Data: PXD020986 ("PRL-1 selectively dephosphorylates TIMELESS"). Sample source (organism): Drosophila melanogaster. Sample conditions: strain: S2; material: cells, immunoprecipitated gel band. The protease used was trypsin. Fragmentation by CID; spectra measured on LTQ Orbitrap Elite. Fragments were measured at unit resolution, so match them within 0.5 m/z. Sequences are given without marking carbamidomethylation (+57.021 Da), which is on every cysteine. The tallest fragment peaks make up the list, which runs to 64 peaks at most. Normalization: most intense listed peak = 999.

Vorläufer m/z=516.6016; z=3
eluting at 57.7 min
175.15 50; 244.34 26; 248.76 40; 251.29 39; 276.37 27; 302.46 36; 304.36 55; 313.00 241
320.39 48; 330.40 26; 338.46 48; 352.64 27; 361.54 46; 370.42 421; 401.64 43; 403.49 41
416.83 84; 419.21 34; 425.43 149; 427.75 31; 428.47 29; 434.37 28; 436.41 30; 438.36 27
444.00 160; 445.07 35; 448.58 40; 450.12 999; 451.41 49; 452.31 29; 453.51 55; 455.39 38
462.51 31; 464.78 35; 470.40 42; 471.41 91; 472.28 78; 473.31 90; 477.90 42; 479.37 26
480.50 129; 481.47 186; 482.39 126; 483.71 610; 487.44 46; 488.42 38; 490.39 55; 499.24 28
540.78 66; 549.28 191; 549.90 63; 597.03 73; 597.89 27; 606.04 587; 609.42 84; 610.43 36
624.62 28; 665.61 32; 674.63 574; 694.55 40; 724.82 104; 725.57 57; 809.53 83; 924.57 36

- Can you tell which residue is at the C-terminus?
  The residue is arginine (R).

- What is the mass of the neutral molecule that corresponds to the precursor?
  1546.783 Da, calculated as (m/z − 1.00728) × 3.

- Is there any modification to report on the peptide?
  No modification to report.

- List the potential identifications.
  VTHLNEDDKAHLR (prob. 99%)

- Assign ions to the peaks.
  175.15 [y1], 313.00 [y5^2], 370.42 [y6^2], 425.43 [y3], 427.75 [y7^2], 444.00 [y11-18^3], 450.12 [y11^3], 451.41 [b4], 483.71 [y12^3], 549.28 [y9^2], 606.04 [y10^2], 674.63 [y11^2], 724.82 [y12^2], 809.53 [b7]

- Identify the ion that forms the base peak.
  Peak m/z 450.12 -> y11^3: the last 11 residues (HLNEDDKAHLR), charge 3+.